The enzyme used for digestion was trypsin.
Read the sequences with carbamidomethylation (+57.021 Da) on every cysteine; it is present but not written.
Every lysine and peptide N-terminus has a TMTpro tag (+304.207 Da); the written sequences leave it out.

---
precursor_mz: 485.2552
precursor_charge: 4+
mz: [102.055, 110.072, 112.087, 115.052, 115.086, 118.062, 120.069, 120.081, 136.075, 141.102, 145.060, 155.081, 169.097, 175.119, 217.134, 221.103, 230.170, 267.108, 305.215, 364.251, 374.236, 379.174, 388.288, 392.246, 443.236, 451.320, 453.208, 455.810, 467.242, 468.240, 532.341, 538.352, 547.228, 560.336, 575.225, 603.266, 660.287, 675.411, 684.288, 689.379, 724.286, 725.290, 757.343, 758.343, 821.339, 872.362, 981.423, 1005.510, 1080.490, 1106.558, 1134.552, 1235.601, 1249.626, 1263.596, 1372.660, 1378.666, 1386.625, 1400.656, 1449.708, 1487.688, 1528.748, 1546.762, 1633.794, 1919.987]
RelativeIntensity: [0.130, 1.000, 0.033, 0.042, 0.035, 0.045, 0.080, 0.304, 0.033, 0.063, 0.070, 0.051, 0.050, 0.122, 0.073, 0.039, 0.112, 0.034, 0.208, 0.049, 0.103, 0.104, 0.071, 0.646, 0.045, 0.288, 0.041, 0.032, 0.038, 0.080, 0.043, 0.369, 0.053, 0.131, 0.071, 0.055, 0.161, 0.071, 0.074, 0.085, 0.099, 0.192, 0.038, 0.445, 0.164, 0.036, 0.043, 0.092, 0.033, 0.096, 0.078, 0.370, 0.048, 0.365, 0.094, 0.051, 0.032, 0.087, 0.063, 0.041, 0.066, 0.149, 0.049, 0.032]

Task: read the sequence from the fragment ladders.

The precursor sits at m/z 485.2552 with charge 4+, so the neutral mass is 1936.992 Da.

From the C-terminus, the y series, with water plus one proton (19.018) as its origin:
y1 451.320: +432.302 = K(+304.21)
y2 538.352: +87.032 = S
y3 675.411: +137.059 = H
y ion 1249.626: +574.215 = residues left unassigned
y ion 1378.666: +129.040 = E
y ion 1449.708: +71.042 = A
y ion 1546.762: +97.054 = P
The gap from the last y ion to the whole peptide (MH+) is 391.24, which corresponds to S with the terminal +304.21

b ladder as read from the N-terminus, with a proton (1.007) as the base:
b1 392.246: +391.239 = S with the terminal +304.21
b3 560.336: +168.090 = a gap (could be A + P, in either order)
b4 689.379: +129.043 = E
b6 1005.510: +316.131 = a gap (could be C(+57.02) + R, in either order)
b7 1134.552: +129.042 = E
b8 1263.596: +129.044 = E
b9 1400.656: +137.060 = H
b10 1487.688: +87.032 = S
What is left from the last b ion to MH+ less water: 432.30 = K(+304.21)

What the steps support is SPAE{316.131}EEHSK; they leave the rest open.

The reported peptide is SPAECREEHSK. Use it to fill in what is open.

316.131 Da is C(cam)R, whose residues add up to 316.132.
Total: 1936.992 Da calculated, 1936.992 Da from the precursor.

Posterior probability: 0.99
What each peak is:
y(1) 451.320
y(2) 538.352
y(3) 675.411
y(7) 1249.626
y(8) 1378.666
y(9) 1449.708
y(10) 1546.762
b(1) 392.246
b(3) 560.336
b(4) 689.379
b(6) 1005.510
b(7) 1134.552
b(8) 1263.596
b(9) 1400.656
b(10) 1487.688
y(10)-H2O 1528.748
a(1) 364.251
a(3) 532.341
a(7) 1106.558
a(8) 1235.601
a(9) 1372.660
PA-CO internal 141.102
PA internal 169.097
EH internal 267.108
ECRE internal 575.225
E immonium 102.055
H immonium 110.072
R-NH3 immonium 112.087
whole tag 305.215